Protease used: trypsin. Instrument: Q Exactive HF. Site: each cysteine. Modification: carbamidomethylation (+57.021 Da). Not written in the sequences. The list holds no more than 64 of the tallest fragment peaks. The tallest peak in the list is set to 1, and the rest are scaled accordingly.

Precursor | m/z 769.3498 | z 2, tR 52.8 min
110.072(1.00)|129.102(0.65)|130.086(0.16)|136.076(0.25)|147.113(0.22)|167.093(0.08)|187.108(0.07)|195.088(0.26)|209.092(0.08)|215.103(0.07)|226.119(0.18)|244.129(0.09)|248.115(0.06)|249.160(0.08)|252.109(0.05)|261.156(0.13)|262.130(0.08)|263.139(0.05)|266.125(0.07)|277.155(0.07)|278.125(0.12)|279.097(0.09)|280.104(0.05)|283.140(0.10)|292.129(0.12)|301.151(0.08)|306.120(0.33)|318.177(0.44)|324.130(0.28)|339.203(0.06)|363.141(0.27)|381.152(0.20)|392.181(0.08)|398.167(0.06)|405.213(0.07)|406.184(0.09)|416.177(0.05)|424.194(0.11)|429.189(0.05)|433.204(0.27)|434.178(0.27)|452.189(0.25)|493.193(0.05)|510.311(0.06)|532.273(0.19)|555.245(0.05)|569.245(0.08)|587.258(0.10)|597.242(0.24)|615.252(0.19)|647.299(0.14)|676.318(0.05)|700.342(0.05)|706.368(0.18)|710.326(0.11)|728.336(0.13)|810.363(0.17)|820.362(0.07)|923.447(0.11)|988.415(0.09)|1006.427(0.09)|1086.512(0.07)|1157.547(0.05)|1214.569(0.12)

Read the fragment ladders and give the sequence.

The 2+ precursor ion, m/z 769.3498, has neutral mass 1536.685 Da.

y ladder, starting at 19.018 for water plus a proton, read from the C-terminus:
y1 147.113: +128.095 = K
y2 261.156: +114.043 = N
y3 318.177: +57.021 = G
y4 433.204: +115.027 = D
y5 532.273: +99.069 = V
y6 647.299: +115.026 = D
y7 810.363: +163.064 = Y
y8 923.447: +113.084 = L/I
y9 1086.512: +163.065 = Y
y10 1157.547: +71.035 = A
y11 1214.569: +57.022 = G
Beyond the last y ion, up to the whole peptide (MH+): 323.12 = a gap consistent with H + W

b series, read from the N-terminus, starting from a proton (1.007):
b(n) 324.130: +323.123 = a gap consistent with H + W
b(n) 381.152: +57.022 = G
b(n) 452.189: +71.037 = A
b(n) 615.252: +163.063 = Y
b(n) 728.336: +113.084 = L/I
b(n) 1006.427: +278.091 = a gap consistent with D + Y, or F + M, or M + M(+15.99)

Sequence with mass gaps: <gap 323.123>GAYLYDVDGNK. Each L may be isoleucine.

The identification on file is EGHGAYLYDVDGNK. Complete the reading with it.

323.123: EGH, 323.123 by calculation
Peptide mass: 1536.684 Da (calculated).

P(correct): 99%
Matched peaks:
110.07	immonium H
129.10	y1-H2O
130.09	y1-NH3
136.08	immonium Y
147.11	y1
167.09	GH-CO internal
187.11	DV-CO internal
195.09	GH internal
215.10	DV internal
244.13	y2-NH3
249.16	YL-CO internal
252.11	GHG internal
261.16	y2
266.13	HGA internal
277.16	YL internal
279.10	YD internal
292.13	GAY internal
301.15	y3-NH3
306.12	b3-H2O
318.18	y3
324.13	b3
363.14	b4-H2O
381.15	b4
392.18	LYD internal
405.21	GAYL internal
416.18	y4-NH3
424.19	a5
429.19	HGAY internal
433.20	y4
434.18	b5-H2O
452.19	b5
493.19	YDVD internal
532.27	y5
555.25	YLYD internal
587.26	a6
597.24	b6-H2O
615.25	b6
647.30	y6
676.32	y12²⁺
700.34	a7
710.33	b7-H2O
728.34	b7
810.36	y7
923.45	y8
988.42	b9-H2O
1006.43	b9
1086.51	y9
1157.55	y10
1214.57	y11